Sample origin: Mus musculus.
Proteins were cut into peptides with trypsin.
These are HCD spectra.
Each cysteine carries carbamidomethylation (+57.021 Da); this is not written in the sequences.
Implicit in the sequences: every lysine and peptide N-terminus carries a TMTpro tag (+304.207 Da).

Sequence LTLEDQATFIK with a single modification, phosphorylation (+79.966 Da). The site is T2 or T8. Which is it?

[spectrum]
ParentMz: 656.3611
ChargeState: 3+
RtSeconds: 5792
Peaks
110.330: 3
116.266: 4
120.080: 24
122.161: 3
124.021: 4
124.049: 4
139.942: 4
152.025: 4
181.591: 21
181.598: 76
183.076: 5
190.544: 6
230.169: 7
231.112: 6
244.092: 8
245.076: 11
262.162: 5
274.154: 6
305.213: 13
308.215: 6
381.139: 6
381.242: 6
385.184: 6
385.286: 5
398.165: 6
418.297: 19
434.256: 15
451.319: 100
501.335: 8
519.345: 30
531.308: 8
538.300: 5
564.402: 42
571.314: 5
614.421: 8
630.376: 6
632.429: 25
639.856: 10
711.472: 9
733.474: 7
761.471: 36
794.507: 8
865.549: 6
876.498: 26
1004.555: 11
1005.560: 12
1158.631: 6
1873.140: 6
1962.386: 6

LTLEDQAT[Phospho]FIK, with T8 as the site. The fragment evidence, b2 at 519.345, b4 at 761.471 and b5 at 876.498, agrees with T8 but not with T2.

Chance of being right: 99%
Fragment matches:
  451.319 y1
  564.402 y2
  711.472 y3
  418.297 b1
  519.345 b2
  632.429 b3
  761.471 b4
  876.498 b5
  1004.555 b6
  794.507 y4-H3PO4
  865.549 y5-H3PO4
  501.335 b2-H2O
  614.421 b3-H2O
  1158.631 b8-H3PO4
  733.474 a4
  244.092 int. DQ
  245.076 int. ED
  120.080 imm(F)
  305.213 cleaved tag
  1005.560 b6 isotope